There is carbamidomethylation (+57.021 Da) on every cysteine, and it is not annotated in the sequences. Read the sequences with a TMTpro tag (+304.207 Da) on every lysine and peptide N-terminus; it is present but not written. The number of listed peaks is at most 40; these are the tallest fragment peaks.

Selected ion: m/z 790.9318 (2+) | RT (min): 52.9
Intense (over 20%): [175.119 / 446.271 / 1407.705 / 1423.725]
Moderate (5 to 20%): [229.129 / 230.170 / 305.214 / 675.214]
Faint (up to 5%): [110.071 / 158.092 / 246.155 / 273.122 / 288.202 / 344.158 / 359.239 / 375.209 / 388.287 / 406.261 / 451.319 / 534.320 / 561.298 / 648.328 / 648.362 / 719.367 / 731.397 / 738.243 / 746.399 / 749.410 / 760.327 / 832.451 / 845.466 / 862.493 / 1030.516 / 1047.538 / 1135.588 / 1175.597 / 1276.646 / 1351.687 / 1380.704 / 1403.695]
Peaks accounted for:
| m/z | ion |
|---|---|
| 175.119 | y1 +R |
| 246.155 | y2 +A |
| 359.239 | y3 +L |
| 446.271 | y4 +S |
| 561.298 | y5 +D |
| 648.328 | y6 +S |
| 719.367 | y7 +A |
| 832.451 | y8 +L |
| 1047.538 | y10 +NT |
| 1175.597 | y11 +Q |
| 406.261 | b1 +T |
| 534.320 | b2 +Q |
| 648.362 | b3 +N |
| 749.410 | b4 +T |
| 862.493 | b5 +L |
| 1135.588 | b8 +ASD |
| 158.092 | y1-NH3 |
| 229.129 | y2-NH3 |
| 1030.516 | y10-NH3 |
| 731.397 | b4-H2O |
| 845.466 | b5-NH3 |
| 344.158 | int(QNT) |
| 305.214 | tag ion |
Possible peptides: {"TQNTLASDSLAR": "99%"}
Modifications: only the fixed ones | Error: +0.0 ppm | Intensity explained: 44% | Measured neutral mass: 1579.849 Da

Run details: The analysed material came from Mus musculus. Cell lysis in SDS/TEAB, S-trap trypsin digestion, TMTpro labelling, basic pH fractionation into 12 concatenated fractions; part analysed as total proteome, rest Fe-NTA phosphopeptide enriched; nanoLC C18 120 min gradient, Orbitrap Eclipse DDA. Experimental condition: material: chondrocytes; extract: total protein (unenriched); fraction: 09. The proteins underwent trypsin digestion.